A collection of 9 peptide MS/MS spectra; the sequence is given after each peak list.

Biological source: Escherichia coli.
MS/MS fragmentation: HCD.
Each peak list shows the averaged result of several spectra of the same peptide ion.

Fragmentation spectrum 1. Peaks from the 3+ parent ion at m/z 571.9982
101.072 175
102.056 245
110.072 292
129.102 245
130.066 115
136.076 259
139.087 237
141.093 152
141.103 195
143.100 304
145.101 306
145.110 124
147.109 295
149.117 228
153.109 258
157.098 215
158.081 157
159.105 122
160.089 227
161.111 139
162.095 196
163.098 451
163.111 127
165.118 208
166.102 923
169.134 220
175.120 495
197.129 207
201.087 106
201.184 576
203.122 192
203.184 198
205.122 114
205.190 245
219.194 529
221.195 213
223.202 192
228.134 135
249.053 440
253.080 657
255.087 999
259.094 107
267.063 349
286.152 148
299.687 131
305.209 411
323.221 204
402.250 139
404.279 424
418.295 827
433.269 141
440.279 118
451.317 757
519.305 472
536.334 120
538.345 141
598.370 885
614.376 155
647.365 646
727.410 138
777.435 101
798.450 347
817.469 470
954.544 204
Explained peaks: y_1 +R at 175.12, y_3 +VQ at 402.25, y_5 +PV at 598.37, y_5²⁺ at 299.69, y_6 +E at 727.41, y_7 +A at 798.45, y_9 +GV at 954.54, b_1 +(itraq8)-V at 404.28, b_2 +N(deam) at 519.31, b_3 +Q at 647.37, b_5 +LG at 817.47, y_2-NH3 at 286.15, int GVA at 228.13, immonium Q at 101.07, immonium E at 102.06, intact tag at 305.21
Best hit: (itraq8)-VN(deam)QLGVAEPVVQR
Probability correct: 0.99
Modifications: an iTRAQ 8-plex tag on the N-terminus and deamidation on N2 | Calculated monoisotopic mass: 1712.9728 Da | Protein match: Protein translocase subunit SecD (secD, P0AG90)

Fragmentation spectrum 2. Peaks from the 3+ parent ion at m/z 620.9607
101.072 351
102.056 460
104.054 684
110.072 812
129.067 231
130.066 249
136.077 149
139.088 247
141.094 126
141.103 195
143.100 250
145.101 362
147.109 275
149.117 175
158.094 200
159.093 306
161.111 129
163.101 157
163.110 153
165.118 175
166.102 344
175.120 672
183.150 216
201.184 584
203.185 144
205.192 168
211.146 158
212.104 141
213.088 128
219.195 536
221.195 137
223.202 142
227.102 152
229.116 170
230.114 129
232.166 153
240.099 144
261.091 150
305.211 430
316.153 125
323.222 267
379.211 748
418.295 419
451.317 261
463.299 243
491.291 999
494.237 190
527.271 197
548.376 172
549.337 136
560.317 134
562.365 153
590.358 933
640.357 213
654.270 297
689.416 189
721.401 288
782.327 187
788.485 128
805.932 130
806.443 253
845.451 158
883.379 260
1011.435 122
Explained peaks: y_1 +R at 175.12, y_3 +GF at 379.21, y_4 +D at 494.24, y_5 +C(cam) at 654.27, y_6 +Q at 782.33, y_7 +T at 883.38, y_8 +Q at 1011.44, b_1 +(itraq8)-W at 491.29, b_2 +V at 590.36, b_3 +M at 721.40, y_1-NH3 at 158.09, a_1 at 463.30, a_2 at 562.37, immonium Q at 101.07, immonium E at 102.06, immonium M at 104.05, immonium W at 159.09, intact tag at 305.21
Best hit: (itraq8)-WVMEQTQC(cam)DGFR
Probability correct: 0.99
Modifications: an iTRAQ 8-plex tag on the N-terminus and carbamidomethylation on C8 | Calculated monoisotopic mass: 1859.8601 Da | Protein match: Cytoplasmic alpha-amylase (amyA, P26612)

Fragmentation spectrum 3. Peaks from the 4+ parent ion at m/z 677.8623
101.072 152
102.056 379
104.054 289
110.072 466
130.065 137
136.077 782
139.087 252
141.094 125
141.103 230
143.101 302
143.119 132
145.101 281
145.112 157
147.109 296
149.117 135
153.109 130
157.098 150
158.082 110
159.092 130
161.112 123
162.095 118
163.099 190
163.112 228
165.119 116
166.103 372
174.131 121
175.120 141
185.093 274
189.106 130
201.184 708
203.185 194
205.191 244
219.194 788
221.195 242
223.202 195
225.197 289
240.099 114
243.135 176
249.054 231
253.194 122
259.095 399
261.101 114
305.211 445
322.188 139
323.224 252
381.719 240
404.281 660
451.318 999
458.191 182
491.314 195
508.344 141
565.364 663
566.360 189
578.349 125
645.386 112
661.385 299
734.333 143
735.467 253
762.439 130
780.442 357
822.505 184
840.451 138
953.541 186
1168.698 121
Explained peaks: y_1 +K(itraq8) at 451.32, y_2 +N at 565.36, y_4 +GI at 735.47, y_5 +S at 822.51, y_6 +M at 953.54, b_1 +(itraq8)-V at 404.28, b_2 +S at 491.31, b_3 +S at 578.35, b_5 +TT at 780.44, b_4-H2O at 661.39, b_5-H2O at 762.44, int PSSGE at 458.19, immonium E at 102.06, immonium M at 104.05, immonium Y at 136.08, intact tag at 305.21, y_2+i at 566.36
Best hit: (itraq8)-VSSTTPSSGEYLLEMSGINK(itraq8)
Probability correct: 0.90
Modifications: an iTRAQ 8-plex tag on the N-terminus and an iTRAQ 8-plex tag on K20 | Calculated monoisotopic mass: 2707.4200 Da | Protein match: Galactose/methyl galactoside import ATP-binding protein MglA (mglA, P0AAG8)

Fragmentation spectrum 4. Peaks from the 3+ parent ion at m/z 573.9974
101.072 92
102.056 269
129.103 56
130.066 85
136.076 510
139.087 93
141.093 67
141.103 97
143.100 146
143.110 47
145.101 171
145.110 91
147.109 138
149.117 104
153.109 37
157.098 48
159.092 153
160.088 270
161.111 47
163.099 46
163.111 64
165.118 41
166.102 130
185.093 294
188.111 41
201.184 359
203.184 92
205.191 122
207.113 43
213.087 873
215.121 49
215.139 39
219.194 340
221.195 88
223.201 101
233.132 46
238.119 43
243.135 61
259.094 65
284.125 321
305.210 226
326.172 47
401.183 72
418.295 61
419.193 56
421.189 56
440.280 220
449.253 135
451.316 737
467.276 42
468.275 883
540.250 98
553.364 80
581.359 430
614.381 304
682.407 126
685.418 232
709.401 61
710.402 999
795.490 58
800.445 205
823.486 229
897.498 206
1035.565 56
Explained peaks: y_1 +K(itraq8) at 451.32, y_2 +Y at 614.38, y_3 +A at 685.42, y_4 +D at 800.45, y_5 +P at 897.50, y_5²⁺ at 449.25, b_1 +(itraq8)-Y at 468.28, b_2 +I at 581.36, b_3 +E at 710.40, b_4 +L at 823.49, b_6 +PD at 1035.57, a_1 at 440.28, a_2 at 553.36, a_3 at 682.41, a_4 at 795.49, int PD-CO at 185.09, int PD at 213.09, int IE-CO at 215.14, int IE at 243.14, int PDA at 284.13, int LPD at 326.17, immonium E at 102.06, immonium Y at 136.08, intact tag at 305.21
Best hit: (itraq8)-YIELPDAYK(itraq8)
Probability correct: 0.99
Modifications: an iTRAQ 8-plex tag on the N-terminus and an iTRAQ 8-plex tag on K9 | Calculated monoisotopic mass: 1718.9704 Da | Protein match: CTP synthase (pyrG, P0A7E5)

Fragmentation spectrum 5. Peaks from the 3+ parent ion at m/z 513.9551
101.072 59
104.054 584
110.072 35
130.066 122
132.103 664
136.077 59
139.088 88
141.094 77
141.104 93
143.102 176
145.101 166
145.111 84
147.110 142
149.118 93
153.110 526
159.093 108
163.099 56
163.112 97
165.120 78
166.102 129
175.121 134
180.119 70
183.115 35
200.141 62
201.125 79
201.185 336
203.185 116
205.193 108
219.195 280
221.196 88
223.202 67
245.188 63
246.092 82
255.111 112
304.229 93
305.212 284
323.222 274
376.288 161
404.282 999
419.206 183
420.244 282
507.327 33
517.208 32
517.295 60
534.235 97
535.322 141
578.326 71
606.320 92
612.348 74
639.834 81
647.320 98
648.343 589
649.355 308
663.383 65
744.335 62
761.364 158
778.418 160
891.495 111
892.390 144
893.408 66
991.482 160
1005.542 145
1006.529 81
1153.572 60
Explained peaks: y_1 +L at 132.10, y_2 +L at 245.19, y_5 +RFD at 663.38, y_6 +D at 778.42, y_7 +L at 891.50, y_8 +N at 1005.54, b_1 +(itraq8)-V at 404.28, b_2 +M at 535.32, b_3 +N at 649.36, b_6²⁺ +LDR at 517.30, b_8²⁺ +FD at 648.34, b_8-NH3²⁺ at 639.83, a_1 at 376.29, a_2 at 507.33, int MN at 246.09, int DRF at 419.21, int DRFD at 534.24, immonium M at 104.05, intact tag at 305.21, y_8+i at 1006.53
Best hit: (itraq8)-VMNLDRFDLL
Probability correct: 0.99
Modifications: an iTRAQ 8-plex tag on the N-terminus | Calculated monoisotopic mass: 1538.8434 Da | Protein match: Catalase-peroxidase (katG, P13029)

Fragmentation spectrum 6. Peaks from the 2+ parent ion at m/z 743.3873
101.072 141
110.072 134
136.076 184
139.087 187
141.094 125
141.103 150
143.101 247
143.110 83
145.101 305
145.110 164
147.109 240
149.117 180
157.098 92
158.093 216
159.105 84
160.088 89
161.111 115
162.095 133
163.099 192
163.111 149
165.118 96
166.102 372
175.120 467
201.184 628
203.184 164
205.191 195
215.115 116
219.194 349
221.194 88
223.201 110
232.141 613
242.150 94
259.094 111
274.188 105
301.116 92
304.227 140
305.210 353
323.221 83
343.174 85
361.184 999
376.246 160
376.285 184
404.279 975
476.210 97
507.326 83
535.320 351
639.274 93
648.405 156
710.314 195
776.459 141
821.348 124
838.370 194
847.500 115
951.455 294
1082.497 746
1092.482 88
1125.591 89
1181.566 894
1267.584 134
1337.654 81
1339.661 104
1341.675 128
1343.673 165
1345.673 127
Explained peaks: y_1 +R at 175.12, y_2 +G at 232.14, y_3 +E at 361.18, y_4 +D at 476.21, y_5 +Y at 639.27, y_6 +A at 710.31, y_7 +Q at 838.37, y_8 +L at 951.46, y_9 +M at 1082.50, b_1 +(itraq8)-V at 404.28, b_2 +M at 535.32, b_3 +L at 648.41, b_4 +Q at 776.46, b_5 +A at 847.50, b_7 +YD at 1125.59, y_1-NH3 at 158.09, y_2-NH3 at 215.12, y_3-H2O at 343.17, y_7-NH3 at 821.35, a_1 at 376.29, a_2 at 507.33, int LQ at 242.15, immonium Q at 101.07, immonium Y at 136.08, intact tag at 305.21
Best hit: (itraq8)-VMLQAYDEGR
Probability correct: 0.99
Modifications: an iTRAQ 8-plex tag on the N-terminus | Calculated monoisotopic mass: 1484.7600 Da | Protein match: ATP synthase gamma chain (atpG, P0ABA6)

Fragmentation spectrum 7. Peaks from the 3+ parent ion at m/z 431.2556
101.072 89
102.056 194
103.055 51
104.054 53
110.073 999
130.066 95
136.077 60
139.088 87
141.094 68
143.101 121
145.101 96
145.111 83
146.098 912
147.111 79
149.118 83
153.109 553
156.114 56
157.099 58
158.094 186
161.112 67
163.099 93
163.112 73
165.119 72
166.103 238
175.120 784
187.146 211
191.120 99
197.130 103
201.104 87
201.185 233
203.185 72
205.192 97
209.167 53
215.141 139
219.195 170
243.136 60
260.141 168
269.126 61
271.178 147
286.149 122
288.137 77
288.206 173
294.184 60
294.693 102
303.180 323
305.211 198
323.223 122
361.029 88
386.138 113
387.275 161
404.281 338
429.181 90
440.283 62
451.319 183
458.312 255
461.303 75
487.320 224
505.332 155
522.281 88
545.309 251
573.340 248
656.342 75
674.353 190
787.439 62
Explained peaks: y_1 +R at 175.12, y_2 +Q at 303.18, y_4 +IE at 545.31, y_5 +E at 674.35, y_6 +L at 787.44, b_1 +(itraq8)-V at 404.28, b_2 +T at 505.33, y_1-NH3 at 158.09, y_5-H2O at 656.34, b_2-H2O at 487.32, immonium Q at 101.07, immonium E at 102.06, intact tag at 305.21
Best hit: (itraq8)-VTLEIEQR
Probability correct: 0.99
Modifications: an iTRAQ 8-plex tag on the N-terminus | Calculated monoisotopic mass: 1290.7450 Da | Protein match: Intermembrane phospholipid transport system binding protein MlaD (mlaD, P64604)

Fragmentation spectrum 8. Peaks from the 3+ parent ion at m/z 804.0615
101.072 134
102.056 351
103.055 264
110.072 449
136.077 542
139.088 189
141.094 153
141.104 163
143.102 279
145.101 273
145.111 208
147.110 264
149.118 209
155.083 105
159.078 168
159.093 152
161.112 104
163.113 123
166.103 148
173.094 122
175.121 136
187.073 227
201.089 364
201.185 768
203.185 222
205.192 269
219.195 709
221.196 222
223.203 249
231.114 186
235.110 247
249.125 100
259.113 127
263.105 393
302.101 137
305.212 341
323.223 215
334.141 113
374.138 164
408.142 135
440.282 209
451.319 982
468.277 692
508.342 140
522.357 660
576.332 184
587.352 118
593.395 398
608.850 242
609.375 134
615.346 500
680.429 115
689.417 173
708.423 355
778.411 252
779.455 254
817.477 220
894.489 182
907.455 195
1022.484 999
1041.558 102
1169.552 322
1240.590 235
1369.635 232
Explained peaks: y_1 +K(itraq8) at 451.32, y_2 +A at 522.36, y_3 +A at 593.40, y_4 +D at 708.42, y_5 +A at 779.46, y_6 +D at 894.49, y_7 +F at 1041.56, b_1 +(itraq8)-Y at 468.28, b_2 +F at 615.35, b_3 +Y at 778.41, b_4 +E at 907.46, b_5 +D at 1022.48, b_6 +F at 1169.55, b_7 +A at 1240.59, b_8 +E at 1369.64, a_1 at 440.28, a_2 at 587.35, int DA-CO at 159.08, int AE-CO at 173.09, int DA at 187.07, int AE at 201.09, int DF-CO at 235.11, int DF at 263.11, int DAD at 302.10, int DFA at 334.14, int YED at 408.14, immonium E at 102.06, immonium Y at 136.08, intact tag at 305.21
Best hit: (itraq8)-YFYEDFAEFDADAAK(itraq8)
Probability correct: 0.99
Modifications: an iTRAQ 8-plex tag on the N-terminus and an iTRAQ 8-plex tag on K15 | Calculated monoisotopic mass: 2409.1626 Da | Protein match: Glutamate--tRNA ligase (gltX, P04805)

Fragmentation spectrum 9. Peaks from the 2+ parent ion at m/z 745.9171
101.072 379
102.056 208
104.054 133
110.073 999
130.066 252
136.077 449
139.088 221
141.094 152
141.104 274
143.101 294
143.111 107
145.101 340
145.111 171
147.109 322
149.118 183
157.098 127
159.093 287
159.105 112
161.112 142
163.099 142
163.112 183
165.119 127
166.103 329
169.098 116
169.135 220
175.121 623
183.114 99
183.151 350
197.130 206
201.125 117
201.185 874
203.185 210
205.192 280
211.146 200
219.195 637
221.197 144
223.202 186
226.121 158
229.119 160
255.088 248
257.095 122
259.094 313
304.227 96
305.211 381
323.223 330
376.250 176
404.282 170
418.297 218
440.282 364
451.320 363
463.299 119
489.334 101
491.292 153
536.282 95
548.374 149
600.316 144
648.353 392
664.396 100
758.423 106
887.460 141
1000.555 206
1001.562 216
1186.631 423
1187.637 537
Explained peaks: y_1 +R at 175.12, y_6 at 758.42, y_7 +E at 887.46, y_8 +L at 1000.56, b_1 +(itraq8)-W at 491.29, a_1 at 463.30, immonium Q at 101.07, immonium E at 102.06, immonium W at 159.09, intact tag at 305.21, y_8+i at 1001.56
Best hit: (itraq8)-WLEQVLNER
Probability correct: 0.90
Modifications: an iTRAQ 8-plex tag on the N-terminus | Calculated monoisotopic mass: 1489.8196 Da | Protein match: Probable ATP-binding protein YbiT (ybiT, P0A9U3)